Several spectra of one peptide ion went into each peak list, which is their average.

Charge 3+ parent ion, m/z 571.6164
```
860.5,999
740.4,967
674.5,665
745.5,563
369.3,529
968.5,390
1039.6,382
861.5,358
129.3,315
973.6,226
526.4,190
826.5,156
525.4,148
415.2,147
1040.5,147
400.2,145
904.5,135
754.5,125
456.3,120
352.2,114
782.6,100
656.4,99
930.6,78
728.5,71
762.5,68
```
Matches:
1. AAVM[+15.9949]HDVLDAMPEGIK, 0.90
Formula: C73H121N19O24S2 | Explained intensity: 76% | Backbone bonds with an ion: 5 of 15 | Order not fixed by the main ion series: A1-H5, D6-V7, M11-K16
Matched peaks: y1-H2O 129.3; y5-H2O 525.4; b5 526.4; y6-H2O 656.4; y6 674.5; y7-NH3 728.5; b7 740.4; y7 745.5; y8 860.5; y8 isotope 861.5; b9 968.5; y9 973.6; b10 1039.6; b10 isotope 1040.5

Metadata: The sample originates from Zea mays. Which fragmentation method? HCD. Fragments were measured at unit resolution, so match them within 0.5 m/z.